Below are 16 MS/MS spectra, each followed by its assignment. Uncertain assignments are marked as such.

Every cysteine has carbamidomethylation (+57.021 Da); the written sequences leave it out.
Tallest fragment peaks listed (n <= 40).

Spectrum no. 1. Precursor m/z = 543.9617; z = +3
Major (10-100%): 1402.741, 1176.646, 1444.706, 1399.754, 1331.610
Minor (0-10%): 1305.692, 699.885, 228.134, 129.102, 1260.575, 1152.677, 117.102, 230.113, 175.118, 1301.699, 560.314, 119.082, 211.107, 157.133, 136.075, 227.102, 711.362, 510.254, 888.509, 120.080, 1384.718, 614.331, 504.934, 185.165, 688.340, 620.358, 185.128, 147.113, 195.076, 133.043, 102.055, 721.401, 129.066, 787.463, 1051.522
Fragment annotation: [(175.118, "y1"), (560.314, "y10++"), (1176.646, "y11"), (1305.692, "y12"), (1402.741, "y13"), (228.134, "b2"), (1384.718, "y13-H2O"), (211.107, "b2-NH3"), (227.102, "internal-PE"), (102.055, "imm. E")]
Interpretation: VQPEGPAPSLPRPER, probability 0.90
Intensity explained: 57%

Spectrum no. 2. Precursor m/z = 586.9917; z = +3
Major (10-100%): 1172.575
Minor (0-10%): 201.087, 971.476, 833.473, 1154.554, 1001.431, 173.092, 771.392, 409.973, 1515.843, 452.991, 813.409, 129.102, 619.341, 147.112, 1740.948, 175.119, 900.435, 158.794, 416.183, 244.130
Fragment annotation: [(147.112, "y1"), (619.341, "y6"), (833.473, "y8"), (1515.843, "y15"), (244.130, "b2"), (813.409, "b8"), (129.102, "y1-H2O")]
Interpretation: DKVQAGDVITIDKATGK, probability 0.90
Intensity explained: 9%

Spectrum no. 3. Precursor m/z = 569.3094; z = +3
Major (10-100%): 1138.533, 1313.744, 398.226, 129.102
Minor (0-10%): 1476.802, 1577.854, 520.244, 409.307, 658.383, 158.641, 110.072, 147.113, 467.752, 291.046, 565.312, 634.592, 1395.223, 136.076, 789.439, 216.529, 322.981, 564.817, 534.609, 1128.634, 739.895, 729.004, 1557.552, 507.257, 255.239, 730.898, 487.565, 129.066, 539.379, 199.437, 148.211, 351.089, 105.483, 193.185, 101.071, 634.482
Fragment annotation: [(147.113, "y1"), (658.383, "y6"), (398.226, "y7++"), (1128.634, "y10"), (564.817, "y10++"), (1313.744, "y12"), (1476.802, "y13"), (1577.854, "y14"), (789.439, "y14++"), (129.066, "b2"), (129.102, "y1-H2O"), (101.071, "a2"), (110.072, "imm. H"), (136.076, "imm. Y")]
Interpretation: GATYGKPVHHGVNQLK, probability 0.90
Intensity explained: 33%

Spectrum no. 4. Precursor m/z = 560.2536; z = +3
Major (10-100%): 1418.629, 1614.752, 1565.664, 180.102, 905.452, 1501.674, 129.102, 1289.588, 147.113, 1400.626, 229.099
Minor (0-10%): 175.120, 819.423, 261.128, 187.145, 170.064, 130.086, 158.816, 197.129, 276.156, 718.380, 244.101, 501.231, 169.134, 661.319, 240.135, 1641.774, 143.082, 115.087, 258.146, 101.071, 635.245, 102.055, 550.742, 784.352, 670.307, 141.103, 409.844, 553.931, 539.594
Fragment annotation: [(147.113, "y1"), (276.156, "y2"), (661.319, "y6"), (1289.588, "y11"), (1418.629, "y12"), (1565.664, "y13"), (261.128, "b2"), (129.102, "y1-H2O"), (130.086, "y1-NH3"), (258.146, "y2-H2O"), (1400.626, "y12-H2O"), (1501.674, "y13-CH4SO"), (197.129, "b2-CH4SO"), (102.055, "imm. E")]
Interpretation: LM[Oxidation]ENGRWDEANAEK, probability 0.90
Intensity explained: 54%

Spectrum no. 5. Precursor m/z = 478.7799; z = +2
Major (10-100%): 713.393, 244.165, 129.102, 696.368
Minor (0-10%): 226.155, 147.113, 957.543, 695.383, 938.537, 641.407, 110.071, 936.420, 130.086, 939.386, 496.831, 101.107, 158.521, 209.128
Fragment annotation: [(147.113, "y1"), (244.165, "y2"), (226.155, "b2"), (713.393, "b6"), (129.102, "y1-H2O"), (130.086, "y1-NH3"), (209.128, "b2-NH3"), (695.383, "b6-H2O"), (696.368, "b6-NH3"), (101.107, "a1")]
Interpretation: KPRTTEPK, probability 0.90
Intensity explained: 91%

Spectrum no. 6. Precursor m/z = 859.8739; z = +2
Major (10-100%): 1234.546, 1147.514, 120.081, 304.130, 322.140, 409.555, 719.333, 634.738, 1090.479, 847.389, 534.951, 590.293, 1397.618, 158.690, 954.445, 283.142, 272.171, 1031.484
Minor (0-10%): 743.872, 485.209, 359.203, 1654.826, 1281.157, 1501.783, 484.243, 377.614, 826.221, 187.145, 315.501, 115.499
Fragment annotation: [(272.171, "y2"), (359.203, "y3"), (590.293, "y6"), (719.333, "y7"), (847.389, "y8"), (1090.479, "y10"), (1147.514, "y11"), (1234.546, "y12"), (1397.618, "y13"), (322.140, "b3"), (485.209, "b4"), (304.130, "b3-H2O"), (120.081, "imm. F")]
Interpretation: SSFYSGGWQEGSSSPR, probability 0.99
Intensity explained: 69%

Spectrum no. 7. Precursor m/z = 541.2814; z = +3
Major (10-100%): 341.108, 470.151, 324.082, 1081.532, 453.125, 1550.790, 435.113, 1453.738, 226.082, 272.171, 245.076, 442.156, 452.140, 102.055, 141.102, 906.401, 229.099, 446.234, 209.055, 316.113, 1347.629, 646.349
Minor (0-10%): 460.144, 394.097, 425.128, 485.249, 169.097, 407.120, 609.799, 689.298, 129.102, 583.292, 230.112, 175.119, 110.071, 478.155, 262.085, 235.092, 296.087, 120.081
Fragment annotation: [(175.119, "y1"), (446.234, "y4"), (583.292, "y5"), (1453.738, "y14"), (485.249, "y14+++"), (1550.790, "y15"), (169.097, "b2"), (141.102, "a2"), (110.071, "imm. H")]
Interpretation: APPSSNSTAILHPSSR, probability 0.90
Intensity explained: 17%

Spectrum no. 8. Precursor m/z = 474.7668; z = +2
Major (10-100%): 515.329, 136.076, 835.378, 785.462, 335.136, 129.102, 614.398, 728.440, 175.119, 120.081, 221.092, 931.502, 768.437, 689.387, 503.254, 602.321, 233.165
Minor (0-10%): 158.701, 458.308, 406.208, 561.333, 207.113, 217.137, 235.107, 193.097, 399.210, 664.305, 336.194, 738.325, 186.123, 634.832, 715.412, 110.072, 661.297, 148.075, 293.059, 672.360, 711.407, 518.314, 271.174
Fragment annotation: [(175.119, "y1"), (458.308, "y4"), (515.329, "y5"), (614.398, "y6"), (728.440, "y7"), (785.462, "y8"), (221.092, "b2"), (335.136, "b3"), (271.174, "y2-NH3"), (711.407, "y7-NH3"), (768.437, "y8-NH3"), (193.097, "a2"), (136.076, "imm. Y")]
Interpretation: YGNVGGLIR, probability 0.99
Intensity explained: 56%

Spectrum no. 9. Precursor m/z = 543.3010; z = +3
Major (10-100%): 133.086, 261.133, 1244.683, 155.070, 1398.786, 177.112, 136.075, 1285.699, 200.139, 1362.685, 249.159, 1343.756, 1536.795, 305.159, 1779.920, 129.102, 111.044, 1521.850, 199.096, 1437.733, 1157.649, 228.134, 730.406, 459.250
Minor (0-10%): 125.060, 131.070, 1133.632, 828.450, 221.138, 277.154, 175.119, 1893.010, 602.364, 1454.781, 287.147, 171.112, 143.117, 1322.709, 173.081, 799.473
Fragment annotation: [(175.119, "y1"), (1244.683, "y11"), (1343.756, "y12"), (171.112, "b2"), (143.117, "a2")]
Interpretation: LGNVTRGAVQNTIER, probability 0.90
Intensity explained: 13%

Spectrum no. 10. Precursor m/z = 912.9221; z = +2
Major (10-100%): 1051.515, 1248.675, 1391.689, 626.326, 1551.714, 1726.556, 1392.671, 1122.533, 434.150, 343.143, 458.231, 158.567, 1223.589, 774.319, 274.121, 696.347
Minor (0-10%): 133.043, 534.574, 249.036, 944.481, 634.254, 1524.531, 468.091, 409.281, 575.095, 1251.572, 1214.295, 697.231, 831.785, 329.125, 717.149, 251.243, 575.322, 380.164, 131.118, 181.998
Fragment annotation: [(458.231, "y4"), (626.326, "y6"), (1051.515, "y10"), (1122.533, "y11"), (1223.589, "y12"), (1391.689, "y14"), (696.347, "y14++"), (1551.714, "y15"), (274.121, "b2"), (434.150, "b3"), (774.319, "b7"), (329.125, "internal-CPA"), (133.043, "imm. C(cam)")]
Interpretation: LCCPATAPQEAPAPEGR, probability 0.90
Intensity explained: 61%

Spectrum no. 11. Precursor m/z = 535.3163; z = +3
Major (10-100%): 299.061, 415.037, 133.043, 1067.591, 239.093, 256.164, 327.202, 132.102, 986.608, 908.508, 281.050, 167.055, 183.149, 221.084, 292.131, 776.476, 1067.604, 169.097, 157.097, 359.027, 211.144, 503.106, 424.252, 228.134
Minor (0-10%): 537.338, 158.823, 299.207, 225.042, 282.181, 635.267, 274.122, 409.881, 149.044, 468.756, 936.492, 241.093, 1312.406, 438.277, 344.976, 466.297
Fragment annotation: [(132.102, "y1"), (292.131, "y2"), (1067.604, "y9"), (157.097, "b2"), (256.164, "b3"), (327.202, "b4"), (424.252, "b5"), (537.338, "b6"), (274.122, "y2-H2O"), (299.207, "a4"), (228.134, "internal-GVA"), (282.181, "internal-APL"), (133.043, "imm. C(cam)")]
Interpretation: VGVAPLPAIRPQLCL, probability 0.99
Intensity explained: 31%

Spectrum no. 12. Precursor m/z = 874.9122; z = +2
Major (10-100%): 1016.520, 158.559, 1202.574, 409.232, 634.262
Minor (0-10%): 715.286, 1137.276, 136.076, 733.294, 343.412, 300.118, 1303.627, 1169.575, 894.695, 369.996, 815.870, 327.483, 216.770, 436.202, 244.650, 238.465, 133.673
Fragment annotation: [(1016.520, "y10"), (1202.574, "y12"), (1303.627, "y13"), (733.294, "b7"), (815.870, "y16-NH3++"), (300.118, "b3-H2O"), (715.286, "b7-H2O")]
Interpretation: TSEQTGEPAEDTSGVIK, probability 0.60

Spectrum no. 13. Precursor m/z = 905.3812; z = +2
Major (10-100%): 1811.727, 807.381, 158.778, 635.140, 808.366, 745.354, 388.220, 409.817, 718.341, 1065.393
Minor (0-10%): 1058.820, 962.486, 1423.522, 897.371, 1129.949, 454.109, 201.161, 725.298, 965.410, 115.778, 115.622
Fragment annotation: [(745.354, "y9"), (1065.393, "b10")]
Interpretation: AREGDCGFGDGGPSGASGR, probability 0.60

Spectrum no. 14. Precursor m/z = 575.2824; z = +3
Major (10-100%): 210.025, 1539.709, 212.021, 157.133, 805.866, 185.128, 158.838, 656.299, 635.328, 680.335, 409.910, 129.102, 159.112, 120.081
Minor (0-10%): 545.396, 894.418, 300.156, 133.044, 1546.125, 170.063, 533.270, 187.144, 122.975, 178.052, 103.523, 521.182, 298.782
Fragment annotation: [(533.270, "y4"), (680.335, "y5"), (894.418, "y7"), (656.299, "y10++"), (1539.709, "y12"), (805.866, "y13++"), (185.128, "b2"), (300.156, "b3"), (157.133, "a2"), (120.081, "imm. F"), (133.044, "imm. C(cam)")]
Interpretation: LADICKEDVFEQTR, probability 0.99
Intensity explained: 44%

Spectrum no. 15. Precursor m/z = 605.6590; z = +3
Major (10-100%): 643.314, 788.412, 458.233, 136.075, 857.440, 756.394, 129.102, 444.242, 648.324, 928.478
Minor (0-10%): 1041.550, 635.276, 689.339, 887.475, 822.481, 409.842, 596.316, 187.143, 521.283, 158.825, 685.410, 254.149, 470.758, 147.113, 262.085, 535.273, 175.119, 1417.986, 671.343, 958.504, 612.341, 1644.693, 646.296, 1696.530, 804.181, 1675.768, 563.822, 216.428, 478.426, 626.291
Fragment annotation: [(175.119, "y1"), (458.233, "y4"), (643.314, "y6"), (756.394, "y7"), (857.440, "y8"), (928.478, "y9"), (689.339, "b7"), (788.412, "b8"), (887.475, "b9"), (444.242, "b9++"), (958.504, "b10"), (626.291, "y6-NH3"), (671.343, "b7-H2O"), (470.758, "b10-H2O++"), (1041.550, "b11-H2O"), (521.283, "b11-H2O++")]
Interpretation: DSGKVTTVVATLGQGPER, probability 0.90
Intensity explained: 67%

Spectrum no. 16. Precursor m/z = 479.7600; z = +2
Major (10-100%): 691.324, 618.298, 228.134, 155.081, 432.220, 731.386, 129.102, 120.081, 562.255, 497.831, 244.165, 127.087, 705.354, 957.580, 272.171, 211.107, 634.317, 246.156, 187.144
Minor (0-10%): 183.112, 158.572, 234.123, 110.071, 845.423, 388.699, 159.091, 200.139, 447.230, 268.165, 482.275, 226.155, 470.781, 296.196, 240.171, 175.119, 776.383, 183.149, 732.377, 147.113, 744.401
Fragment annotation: [(175.119, "y1"), (246.156, "y2"), (432.220, "y4"), (618.298, "y5"), (731.386, "y6"), (845.423, "y7"), (228.134, "b2"), (211.107, "b2-NH3"), (200.139, "a2"), (159.091, "imm. W")]
Interpretation: LNIWGEAR, probability 0.99
Intensity explained: 38%

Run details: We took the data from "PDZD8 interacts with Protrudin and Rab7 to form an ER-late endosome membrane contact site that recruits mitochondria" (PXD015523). Species sampled: Homo sapiens. Protease: trypsin. MS/MS acquired on Q Exactive Plus. Fragment m/z values are singly charged equivalents where a charge could be assigned, and as recorded otherwise.